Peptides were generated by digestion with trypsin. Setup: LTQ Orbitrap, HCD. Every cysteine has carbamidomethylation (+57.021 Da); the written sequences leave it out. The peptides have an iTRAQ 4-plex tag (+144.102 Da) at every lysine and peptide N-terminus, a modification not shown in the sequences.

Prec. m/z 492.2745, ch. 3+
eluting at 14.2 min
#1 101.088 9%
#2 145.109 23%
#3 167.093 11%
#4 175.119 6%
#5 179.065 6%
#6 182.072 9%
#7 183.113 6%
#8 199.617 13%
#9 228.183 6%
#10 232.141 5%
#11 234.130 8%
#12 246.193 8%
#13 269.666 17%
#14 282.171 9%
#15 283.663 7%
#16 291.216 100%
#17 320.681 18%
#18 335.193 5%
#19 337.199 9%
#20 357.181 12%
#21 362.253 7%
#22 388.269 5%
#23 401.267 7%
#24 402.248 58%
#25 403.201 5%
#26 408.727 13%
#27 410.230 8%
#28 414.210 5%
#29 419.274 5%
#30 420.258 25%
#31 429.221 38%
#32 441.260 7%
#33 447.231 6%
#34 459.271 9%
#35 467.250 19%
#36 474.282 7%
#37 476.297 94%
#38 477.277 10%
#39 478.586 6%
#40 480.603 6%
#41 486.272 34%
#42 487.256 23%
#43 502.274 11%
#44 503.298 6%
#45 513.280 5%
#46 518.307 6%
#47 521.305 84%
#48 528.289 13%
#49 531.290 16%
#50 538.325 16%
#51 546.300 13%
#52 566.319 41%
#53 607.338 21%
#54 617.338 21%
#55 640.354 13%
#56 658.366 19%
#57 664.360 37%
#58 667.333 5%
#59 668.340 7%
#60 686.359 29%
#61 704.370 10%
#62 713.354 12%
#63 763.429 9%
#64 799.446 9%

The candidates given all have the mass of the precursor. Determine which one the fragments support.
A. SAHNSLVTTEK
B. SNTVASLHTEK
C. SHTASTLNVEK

B
Ion matches (b and y): 5 for A, 10 for B and 5 for C.

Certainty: 0.99
What each peak is:
145.11: whole tag
232.14: b1
291.22: y1
320.68: y4-18^2
402.25: y2-18
420.26: y2
429.22: b3-18
447.23: b3
486.27: parent-18^3
503.30: y3-18
518.31: a4
521.31: y3
528.29: b9^2
546.30: b4
617.34: b5
640.35: y4-18
658.37: y4
686.36: b6-18
704.37: b6
799.45: b7-18